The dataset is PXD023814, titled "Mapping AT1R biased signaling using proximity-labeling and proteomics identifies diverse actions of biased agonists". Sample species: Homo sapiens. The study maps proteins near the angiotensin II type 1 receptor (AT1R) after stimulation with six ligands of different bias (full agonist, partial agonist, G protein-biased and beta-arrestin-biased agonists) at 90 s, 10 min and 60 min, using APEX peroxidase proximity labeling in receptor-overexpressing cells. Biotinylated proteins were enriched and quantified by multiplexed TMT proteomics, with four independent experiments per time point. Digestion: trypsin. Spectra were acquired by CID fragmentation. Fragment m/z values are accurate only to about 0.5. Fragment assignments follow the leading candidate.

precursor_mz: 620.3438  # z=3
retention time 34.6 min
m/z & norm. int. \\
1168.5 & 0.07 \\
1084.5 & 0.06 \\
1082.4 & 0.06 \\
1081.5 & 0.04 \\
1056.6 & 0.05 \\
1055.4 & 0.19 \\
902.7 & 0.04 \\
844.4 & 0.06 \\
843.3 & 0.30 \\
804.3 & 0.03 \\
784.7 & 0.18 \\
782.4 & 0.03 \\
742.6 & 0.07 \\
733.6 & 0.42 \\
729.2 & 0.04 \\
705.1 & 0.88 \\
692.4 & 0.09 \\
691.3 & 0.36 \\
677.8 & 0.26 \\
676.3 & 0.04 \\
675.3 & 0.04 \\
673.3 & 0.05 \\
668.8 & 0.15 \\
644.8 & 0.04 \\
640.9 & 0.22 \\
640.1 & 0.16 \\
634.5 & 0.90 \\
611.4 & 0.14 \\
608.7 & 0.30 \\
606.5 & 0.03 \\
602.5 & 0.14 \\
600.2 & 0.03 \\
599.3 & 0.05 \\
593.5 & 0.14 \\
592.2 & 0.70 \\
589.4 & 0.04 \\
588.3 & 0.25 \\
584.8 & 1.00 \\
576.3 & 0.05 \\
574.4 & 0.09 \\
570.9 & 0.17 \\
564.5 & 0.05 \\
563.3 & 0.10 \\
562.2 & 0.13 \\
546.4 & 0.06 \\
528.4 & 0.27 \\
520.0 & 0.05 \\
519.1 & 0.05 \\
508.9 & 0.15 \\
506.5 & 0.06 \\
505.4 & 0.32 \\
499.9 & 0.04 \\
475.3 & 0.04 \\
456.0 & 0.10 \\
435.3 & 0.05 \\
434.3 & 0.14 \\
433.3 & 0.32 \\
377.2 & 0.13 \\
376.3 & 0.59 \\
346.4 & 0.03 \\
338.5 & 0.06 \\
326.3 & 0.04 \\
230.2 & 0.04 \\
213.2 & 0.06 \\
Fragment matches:
y1 +K[TMT6plex]	376.3
y2 +E	505.4
y3 +S	592.2
y4 +V	691.3
y5 +I	804.3
y7^2 +PD	508.9
b4	729.2
b5 +N	843.3
b7 +PD	1055.4
b7^2	528.4
b8 +I	1168.5
b8^2	584.8
b9^2 +V	634.5
b10^2 +S	677.8
y4-H2O	673.3
b10-H2O^2	668.8
b11-H2O^2	733.6
y1 isotope	377.2
y2 isotope	506.5
y4 isotope	692.4
b5 isotope	844.4
Putative peptide: [TMT6plex]-LEEQNPDIVSEK[TMT6plex]
Match probability: 0.99
Modified residues: a TMT 6/10/11-plex tag on the N-terminus and a TMT 6/10/11-plex tag on K12
Monoisotopic mass: 1858.0090 Da
Precursor error: +0.3 ppm
Matched intensity: 57%
Backbone bonds with an ion: 7 of 11
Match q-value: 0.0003
Observed mass: 1858.010 Da